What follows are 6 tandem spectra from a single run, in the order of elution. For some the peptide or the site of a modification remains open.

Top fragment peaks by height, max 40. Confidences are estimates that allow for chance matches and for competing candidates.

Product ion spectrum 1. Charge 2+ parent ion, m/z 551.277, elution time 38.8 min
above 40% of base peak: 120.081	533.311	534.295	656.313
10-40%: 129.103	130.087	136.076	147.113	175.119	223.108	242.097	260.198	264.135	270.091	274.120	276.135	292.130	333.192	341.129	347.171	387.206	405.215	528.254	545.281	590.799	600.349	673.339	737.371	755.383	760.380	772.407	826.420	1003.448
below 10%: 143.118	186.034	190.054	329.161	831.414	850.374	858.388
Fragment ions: 120.081 (imm. F) | 175.119 (y1) | 276.135 (b3) | 329.161 (b4-H2O) | 347.171 (b4) | 528.254 (y5-NH3) | 545.281 (y5) | 656.313 (y6) | 755.383 (y7) | 826.420 (y8)
Suggested sequence: AGFAVQ(-nh3)GNAQR 35%; AGFAVQGN(-nh3)AQR 25%; AGFAVQGNAQ(-nh3)R 10%; anything else 30%
The doubt is over which residue is modified.

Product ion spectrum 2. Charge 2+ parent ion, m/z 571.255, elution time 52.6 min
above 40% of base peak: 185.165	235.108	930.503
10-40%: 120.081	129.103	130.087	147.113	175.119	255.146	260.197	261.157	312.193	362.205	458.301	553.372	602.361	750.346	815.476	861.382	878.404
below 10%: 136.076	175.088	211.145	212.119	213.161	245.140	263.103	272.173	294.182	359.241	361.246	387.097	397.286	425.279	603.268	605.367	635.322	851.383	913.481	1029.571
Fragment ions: 120.081 (imm. F) | 129.103 (y1-H2O) | 130.087 (y1-NH3) | 147.113 (y1) | 235.108 (a2) | 261.157 (y2) | 263.103 (b2) | 362.205 (y3) | 635.322 (y5) | 750.346 (y6) | 861.382 (y7-NH3) | 878.404 (y7)
Suggested sequence: DFQDC(cam)LTNK at M+1 99%
Modified residues: carbamidomethylation on C5 | Chemical formula: C47H73N13O18S | Residues the ladder does not order: D1-F2, C5-L6

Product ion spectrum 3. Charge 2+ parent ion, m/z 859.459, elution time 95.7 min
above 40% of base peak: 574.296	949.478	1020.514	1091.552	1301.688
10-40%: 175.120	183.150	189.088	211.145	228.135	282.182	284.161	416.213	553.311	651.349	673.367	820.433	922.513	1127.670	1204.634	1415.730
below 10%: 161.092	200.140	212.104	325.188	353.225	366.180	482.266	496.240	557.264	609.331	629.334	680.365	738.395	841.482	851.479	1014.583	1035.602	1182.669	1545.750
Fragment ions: 161.092 (a2) | 175.120 (y1) | 183.150 (int. PL-CO) | 189.088 (b2) | 200.140 (int. LN-CO) | 211.145 (int. PL) | 212.104 (int. NP) | 228.135 (int. LN) | 282.182 (int. PLA) | 284.161 (b3-H2O) | 325.188 (int. LNP) | 416.213 (b4) | 496.240 (b5-NH3) | 557.264 (y5-NH3) | 574.296 (y5) | 609.331 (b6-NH3) | 629.334 (int. PLAAEF) | 651.349 (y12 2+) | 673.367 (y6) | 680.365 (b7-NH3) | 820.433 (y7) | 949.478 (y8) | 1020.514 (y9) | 1091.552 (y10) | 1204.634 (y11) | 1301.688 (y12) | 1415.730 (y13)
Suggested sequence: STLNPLAAEFVPSQSR at M+1 90%
Modified residues: none | Chemical formula: C75H121N21O25 | Residues the ladder does not order: S1-T2, P12-S15

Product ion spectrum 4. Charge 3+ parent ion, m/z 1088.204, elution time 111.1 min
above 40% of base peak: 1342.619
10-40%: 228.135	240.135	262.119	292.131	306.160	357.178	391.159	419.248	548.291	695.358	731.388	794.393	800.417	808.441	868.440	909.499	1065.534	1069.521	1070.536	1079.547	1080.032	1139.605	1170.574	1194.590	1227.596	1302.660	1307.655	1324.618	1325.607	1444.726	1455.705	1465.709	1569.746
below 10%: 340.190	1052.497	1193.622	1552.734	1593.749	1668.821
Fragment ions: 228.135 (b3) | 292.131 (int. YQ) | 306.160 (y2) | 340.190 (int. PLE) | 357.178 (b4) | 419.248 (y3) | 548.291 (y4) | 695.358 (y5) | 800.417 (b8) | 808.441 (y6) | 909.499 (y7) | 1052.497 (y8-NH3) | 1069.521 (y8) | 1139.605 (b11) | 1170.574 (y9) | 1227.596 (y10) | 1302.660 (b12) | 1324.618 (y11-H2O) | 1325.607 (y11-NH3) | 1342.619 (y11) | 1455.705 (y12) | 1465.709 (b13) | 1552.734 (y13-NH3) | 1569.746 (y13) | 1668.821 (y14)
Suggested sequence: AVGESVEKPLEYYQVNIN(deam)GTC(cam)TLFEIMR at M+1 90%
Modified residues: deamidation on N18 and carbamidomethylation on C21 | Chemical formula: C144H225N35O47S2 | Residues the ladder does not order: A1-G3, S5-K8, P9-E11, M27-R28

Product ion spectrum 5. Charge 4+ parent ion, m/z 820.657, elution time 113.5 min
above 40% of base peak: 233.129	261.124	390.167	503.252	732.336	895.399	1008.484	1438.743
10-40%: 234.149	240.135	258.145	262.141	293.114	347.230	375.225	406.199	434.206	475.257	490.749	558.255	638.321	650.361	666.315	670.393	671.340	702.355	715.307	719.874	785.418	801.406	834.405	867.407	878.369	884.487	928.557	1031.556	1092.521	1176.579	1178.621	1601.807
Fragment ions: 233.129 (int. PY-CO) | 234.149 (y2) | 261.124 (int. PY) | 293.114 (int. YE) | 347.230 (y3) | 390.167 (int. PYE) | 406.199 (int. YEI) | 503.252 (int. PYEI) | 558.255 (int. PAPYE) | 666.315 (int. PYEIY) | 670.393 (y6) | 671.340 (int. PAPYEI) | 715.307 (b6-NH3) | 719.874 (y12 2+) | 732.336 (b6) | 785.418 (y7) | 801.406 (y13 2+) | 867.407 (a7) | 878.369 (b7-NH3) | 884.487 (y8) | 895.399 (b7) | 1008.484 (b8) | 1031.556 (y9) | 1176.579 (b10) | 1178.621 (y10) | 1438.743 (y12) | 1601.807 (y13)
Suggested sequence: TDC(cam)K(cam)GLYLPAPYEIYPYFFVDSHVISK 45%; (cam)-TDC(cam)KGLYLPAPYEIYPYFFVDSHVISK 20%; anything else 35%
The doubt is over which residue is modified.

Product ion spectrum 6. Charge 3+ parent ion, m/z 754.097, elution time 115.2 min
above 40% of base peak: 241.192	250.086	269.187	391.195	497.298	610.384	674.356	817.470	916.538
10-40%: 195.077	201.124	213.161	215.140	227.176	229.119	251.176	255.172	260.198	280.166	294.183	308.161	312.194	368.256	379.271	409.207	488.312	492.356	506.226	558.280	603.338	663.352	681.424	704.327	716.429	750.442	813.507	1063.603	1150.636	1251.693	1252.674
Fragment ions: 201.124 (int. SL) | 213.161 (int. LV) | 215.140 (int. TL) | 229.119 (int. VE) | 241.192 (a2) | 251.176 (b2-H2O) | 260.198 (y2) | 269.187 (b2) | 368.256 (b3) | 488.312 (y4) | 497.298 (b4) | 603.338 (y5) | 610.384 (b5) | 681.424 (b6) | 716.429 (y6) | 750.442 (b7-H2O) | 817.470 (y7) | 916.538 (y8) | 1063.603 (y9) | 1150.636 (y10) | 1251.693 (y11)
Suggested sequence: (ac)-LLVELASLQTSFVTLDEVIK 85%; anything else 15%
Modified residues: acetylation on the N-terminus | Chemical formula: C104H174N22O33 | Residues the ladder does not order: L1-L2, S7-Q9, E17-V18, I19-K20

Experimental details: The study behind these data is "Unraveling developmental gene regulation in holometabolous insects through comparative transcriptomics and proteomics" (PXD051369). Biological source: Bombyx mori. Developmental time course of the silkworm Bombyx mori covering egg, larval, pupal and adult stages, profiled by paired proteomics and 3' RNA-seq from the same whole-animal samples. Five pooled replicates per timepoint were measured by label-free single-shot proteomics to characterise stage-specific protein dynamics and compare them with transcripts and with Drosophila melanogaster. Conditions of this sample: material: whole animal; time: pupa, day 3 post-pupation; stage: pupa. Proteolytic enzyme: trypsin. Which instrument and fragmentation? Orbitrap Exploris 480 and HCD.